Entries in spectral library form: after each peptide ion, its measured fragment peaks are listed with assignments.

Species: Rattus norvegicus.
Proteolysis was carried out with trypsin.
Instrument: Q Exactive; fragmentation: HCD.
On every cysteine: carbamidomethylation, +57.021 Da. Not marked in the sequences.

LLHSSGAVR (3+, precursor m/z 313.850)
143.119 (7) 145.044 (9) 147.113 (60)
147.125 (6) 149.023 (7) 155.081 (28)
156.077 (9) 157.060 (15) 157.097 (9)
157.134 (9) 158.092 (15)[y1-NH3] 166.061 (13)
167.119 (12) 173.092 (10) 175.072 (8)
175.120 (71)[y1] 185.128 (6) 187.145 (7)
197.129 (12) 199.181 (8)[a2] 200.141 (6)
203.067 (6) 215.140 (7) 223.155 (10)
225.099 (6) 226.119 (8) 229.131 (9)
232.141 (6) 234.124 (11) 242.094 (18)
244.166 (9) 246.156 (36) 249.158 (15)
250.165 (6) 251.150 (37) 258.128 (11)
260.197 (21) 270.091 (9) 274.188 (20)[y2]
285.670 (7) 286.121 (7) 288.203 (16)
296.082 (6) 304.164 (13) 310.098 (7)
310.176 (37) 345.225 (6)[y3] 348.171 (9)
359.239 (24) 366.179 (11) 383.276 (10)
402.245 (34)[y4] 403.233 (9) 414.732 (11)
423.260 (18) 473.283 (54) 489.278 (11)[y5]
512.298 (12) 524.308 (10) 528.272 (6)
531.269 (100) 531.356 (6) 576.310 (39)[y6]
585.297 (10)
Estimated confidence: very high, 98%

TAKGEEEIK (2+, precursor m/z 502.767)
147.113 (16)[y1] 152.082 (5) 157.134 (5)
158.093 (5) 166.061 (5) 167.092 (11)
173.092 (3)[b2] 175.119 (12) 175.955 (3)
179.093 (9) 195.087 (8) 197.103 (19)
204.133 (7) 207.088 (9) 208.072 (26)
212.775 (4) 218.149 (3) 225.098 (100)
228.134 (6) 258.145 (4) 259.141 (7)
262.140 (3) 283.177 (4)[b3-H2O] 299.062 (11)
300.801 (7) 301.187 (20)[b3] 358.208 (24)[b4]
388.161 (13) 415.036 (4) 458.712 (5)
469.238 (6)[b5-H2O] 487.249 (9)[b5] 561.339 (3)
598.281 (5)[b6-H2O] 616.288 (10)[b6] 643.217 (3)
646.243 (3) 703.268 (6) 779.356 (51)
820.357 (4)
Estimated confidence: very high, 98%

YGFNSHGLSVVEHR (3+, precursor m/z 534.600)
143.118 (7) 147.044 (11) 147.113 (9)
148.076 (7) 158.093 (6)[y1-NH3] 159.092 (6)
159.113 (6) 173.129 (10) 175.119 (48)[y1]
177.102 (5) 185.166 (6) 187.108 (5)
187.125 (5) 187.144 (100) 193.098 (12)[a2]
197.130 (5) 201.124 (9) 205.099 (7)
212.360 (6) 215.139 (36) 221.091 (13)[b2]
225.099 (6) 249.096 (4) 262.150 (17)
272.136 (6) 300.788 (4) 312.178 (38)[y2]
441.223 (19)[y3] 490.244 (5) 515.238 (8)
517.274 (9)[y9^2+] 518.270 (6) 536.283 (32)
537.287 (45) 540.290 (29)[y4] 541.285 (5)
543.234 (6) 551.237 (16) 560.794 (5)[y10^2+]
601.342 (5) 617.817 (6)[y11^2+] 620.356 (4)
639.358 (10)[y5] 652.313 (5) 653.319 (5)
672.365 (9) 682.284 (12) 686.358 (5)
691.354 (5)[y12^2+] 703.387 (4) 711.352 (6)[y13-NH3^2+]
719.865 (19)[y13^2+] 726.392 (28)[y6] 738.340 (7)
739.349 (13) 740.345 (25) 783.333 (13)
839.470 (10)[y7] 851.420 (4) 852.429 (23)
853.430 (51) 896.493 (37)[y8] 946.435 (7)
1033.553 (10)[y9]
Estimated confidence: very high, 99%

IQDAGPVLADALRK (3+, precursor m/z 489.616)
143.117 (12) 147.113 (35)[y1] 155.081 (17)
157.134 (11) 158.092 (12) 169.133 (44)
171.077 (11) 171.112 (12) 173.128 (19)
175.119 (44) 181.061 (14) 183.113 (12)
185.166 (16) 197.129 (21) 199.181 (10)
201.124 (29) 204.134 (25) 208.097 (10)
212.329 (10) 213.160 (13) 217.081 (45)
217.137 (18) 225.123 (17)[b2-NH3] 226.120 (12)[int AGP]
226.155 (14) 228.099 (13) 228.135 (11)
242.150 (18)[b2] 244.091 (26)[int DAG] 245.076 (49)
249.159 (33) 254.151 (14)[int GPV] 265.118 (11)
293.113 (11) 300.784 (10) 348.210 (12)
359.240 (11) 412.218 (10) 485.233 (13)[b5]
487.335 (40)[y4] 491.809 (14)[y9^2+] 505.297 (11)
506.301 (19) 520.312 (14)[y10^2+] 523.253 (11)
545.307 (16) 551.242 (16) 553.296 (10)
582.282 (11)[b6] 602.362 (52)[y5] 613.347 (11)[y12^2+]
619.384 (16) 620.386 (20) 658.384 (15)
668.869 (11)[y13-NH3^2+] 673.399 (100)[y6] 681.353 (11)[b7]
700.419 (19) 701.421 (25) 733.470 (25)
786.481 (85)[y7] 885.557 (16)[y8] 982.599 (15)[y9]
1039.619 (16)[y10]
Estimated confidence: very high, 99%